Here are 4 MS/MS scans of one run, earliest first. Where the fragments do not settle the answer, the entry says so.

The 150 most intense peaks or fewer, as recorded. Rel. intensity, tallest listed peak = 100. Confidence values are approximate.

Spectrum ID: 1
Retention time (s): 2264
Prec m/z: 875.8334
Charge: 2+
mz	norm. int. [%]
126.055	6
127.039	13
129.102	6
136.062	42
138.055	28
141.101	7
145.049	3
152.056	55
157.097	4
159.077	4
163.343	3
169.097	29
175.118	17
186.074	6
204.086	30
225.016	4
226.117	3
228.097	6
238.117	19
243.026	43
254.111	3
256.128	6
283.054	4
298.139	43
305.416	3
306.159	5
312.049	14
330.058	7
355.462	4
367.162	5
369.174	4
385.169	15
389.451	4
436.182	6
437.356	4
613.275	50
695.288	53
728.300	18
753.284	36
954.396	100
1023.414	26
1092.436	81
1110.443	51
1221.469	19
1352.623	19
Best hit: ASSPAESS[Phospho]PEDSGYMR 95%
PTMs: phosphorylation on S8; Protein: Insulin receptor substrate 2 (IRS2, Q9Y4H2); Protein positions: 729-744; Order taken from the database: A1-S2, P4-S8, P9-E10, S12-Y14
Fragment assignments: 175.118 y1; 306.159 y2; 613.275 y5; 728.300 y6; 954.396 y8; 753.284 y13++; 159.077 b2; 1023.414 y9-H3PO4; 1110.443 y10-H3PO4; 228.097 b3-H2O; 238.117 int SPA-H2O; 256.128 int SPA; 298.139 int PAE; 385.169 int SPAE

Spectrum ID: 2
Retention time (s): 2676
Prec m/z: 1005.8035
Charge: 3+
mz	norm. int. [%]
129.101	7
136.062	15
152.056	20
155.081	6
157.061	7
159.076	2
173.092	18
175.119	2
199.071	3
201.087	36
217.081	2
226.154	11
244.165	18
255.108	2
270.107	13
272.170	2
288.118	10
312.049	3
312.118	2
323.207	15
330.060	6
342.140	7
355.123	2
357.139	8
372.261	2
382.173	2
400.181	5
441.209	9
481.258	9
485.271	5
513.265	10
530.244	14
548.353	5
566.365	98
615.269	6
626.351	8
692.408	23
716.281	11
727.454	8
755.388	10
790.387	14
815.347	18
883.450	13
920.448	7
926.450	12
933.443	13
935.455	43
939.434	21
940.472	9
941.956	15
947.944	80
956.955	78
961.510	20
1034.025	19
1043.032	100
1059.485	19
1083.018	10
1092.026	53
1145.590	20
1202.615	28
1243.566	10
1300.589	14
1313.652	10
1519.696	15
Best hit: AESSSGGGTVPSSAGILEQGPSPGDGS[Phospho]PPKPK 90%
PTMs: phosphorylation on S27; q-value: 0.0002; Protein: Rho GTPase-activating protein 17 (ARHGAP17, Q68EM7); Protein positions: 549-580; Order taken from the database: A1-E2, S4-V10, P11-Q19, P21-S22, P23-D25, G26-S27, P31-K32
Fragment assignments: 244.165 y2; 372.261 y3; 566.365 y5; 790.387 y7; 1059.485 y10; 530.244 y10++; 1243.566 y12; 1300.589 y13; 1092.026 y22++; 201.087 b2; 288.118 b3; 129.101 y1-H2O; 226.154 y2-H2O; 692.408 y7-H3PO4; 961.510 y10-H3PO4; 481.258 y10-H3PO4++; 1145.590 y12-H3PO4; 1202.615 y13-H3PO4; 947.944 y19-NH3++; 1043.032 y22-H3PO4++; 1083.018 y22-H2O++; 270.107 b3-H2O; 357.139 b4-H2O; 716.281 b9-H2O; 815.347 b10-H2O; 173.092 a2; 155.081 int GP; 159.076 int GT; 199.071 int ES-H2O; 217.081 int ES; 323.207 int PPK; 400.181 int PSSAG; 513.265 int PSSAGI

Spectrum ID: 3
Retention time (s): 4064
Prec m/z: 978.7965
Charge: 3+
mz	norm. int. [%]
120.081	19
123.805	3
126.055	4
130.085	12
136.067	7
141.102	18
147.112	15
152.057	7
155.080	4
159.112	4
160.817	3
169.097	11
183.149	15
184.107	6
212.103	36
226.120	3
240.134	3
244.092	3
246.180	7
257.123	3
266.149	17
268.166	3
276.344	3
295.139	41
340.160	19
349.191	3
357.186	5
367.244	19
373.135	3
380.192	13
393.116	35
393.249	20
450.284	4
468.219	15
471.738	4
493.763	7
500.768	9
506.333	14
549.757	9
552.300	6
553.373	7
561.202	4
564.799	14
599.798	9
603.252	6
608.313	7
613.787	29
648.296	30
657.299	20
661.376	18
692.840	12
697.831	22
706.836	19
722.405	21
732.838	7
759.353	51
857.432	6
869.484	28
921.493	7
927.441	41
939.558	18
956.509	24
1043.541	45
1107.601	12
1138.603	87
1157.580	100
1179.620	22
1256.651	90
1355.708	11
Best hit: S[Phospho]VPNT[Phospho]PLRPNQQSVVNSSFSELFVK 99%
PTMs: phosphorylation on S1 and phosphorylation on T5; Protein: Thyroid receptor-interacting protein 11 (TRIP11, Q15643); Protein positions: 1842-1866; Order taken from the database: S1-T5, P6-S13, S20-E21
Fragment assignments: 147.112 y1; 246.180 y2; 393.249 y3; 506.333 y4; 722.405 y6; 869.484 y7; 956.509 y8; 1043.541 y9; 1157.580 y10; 1256.651 y11; 1355.708 y12; 1138.603 y20++; 130.085 y1-NH3; 169.097 b2-H3PO4; 266.149 b3-H3PO4; 380.192 b4-H3PO4; 561.202 b5-H3PO4; 927.441 b8-H3PO4; 697.831 b12-H3PO4++; 184.107 int PN-CO; 212.103 int PN; 257.123 int QQ; 340.160 int PNQ; 367.244 int PLR; 393.116 int PNT[Phospho]; 468.219 int PNQQ; 603.252 int PNT[Phospho]PL; 759.353 int PNT[Phospho]PLR; 120.081 immonium F

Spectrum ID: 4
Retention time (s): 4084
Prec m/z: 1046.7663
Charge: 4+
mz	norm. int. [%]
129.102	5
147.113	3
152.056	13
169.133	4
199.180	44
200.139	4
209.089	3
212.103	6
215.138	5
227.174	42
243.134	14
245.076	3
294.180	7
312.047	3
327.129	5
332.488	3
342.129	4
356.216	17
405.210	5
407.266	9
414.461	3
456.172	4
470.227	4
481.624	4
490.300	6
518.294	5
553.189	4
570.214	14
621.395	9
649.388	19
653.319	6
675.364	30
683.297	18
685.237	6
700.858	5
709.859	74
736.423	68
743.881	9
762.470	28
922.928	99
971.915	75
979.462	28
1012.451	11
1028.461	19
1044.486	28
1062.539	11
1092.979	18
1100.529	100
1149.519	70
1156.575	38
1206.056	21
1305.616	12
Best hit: LLEPPVLTLDPNDENLILEIPDEKEEATSNS[Phospho]PSKESK 70% / LLEPPVLTLDPNDENLILEIPDEKEEATS[Phospho]NSPSKESK 15% / LLEPPVLTLDPNDENLILEIPDEKEEAT[Phospho]SNSPSKESK 5%
Too few site-determining ions to place the modification firmly.
Protein: Transcription initiation factor TFIID subunit 1 (TAF1, P21675); Protein positions: 515-551
Fragment assignments (first sequence): 147.113 y1; 675.364 y6; 971.915 y17++; 1028.461 y18++; 1092.979 y19++; 1149.519 y20++; 1206.056 y21++; 227.174 b2; 356.216 b3; 649.388 b6; 762.470 b7; 129.102 y1-H2O; 922.928 y17-H3PO4++; 979.462 y18-H3PO4++; 1100.529 y20-H3PO4++; 199.180 a2; 621.395 a6; 212.103 int PN; 215.138 int LT; 243.134 int LE; 245.076 int DE; 294.180 int PPV; 327.129 int DPN; 342.129 int PDE; 407.266 int PPVL; 456.172 int PNDE; 570.214 int PNDEN; 683.297 int PNDENL

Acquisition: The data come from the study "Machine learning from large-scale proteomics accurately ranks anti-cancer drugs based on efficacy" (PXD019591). The biological source of the sample is Homo sapiens. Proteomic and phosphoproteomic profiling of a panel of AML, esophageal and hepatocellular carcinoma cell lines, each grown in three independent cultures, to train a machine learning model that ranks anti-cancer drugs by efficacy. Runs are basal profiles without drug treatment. Sample conditions: material: cancer cell line. The protease here was trypsin. Instrument of acquisition: Q Exactive Plus.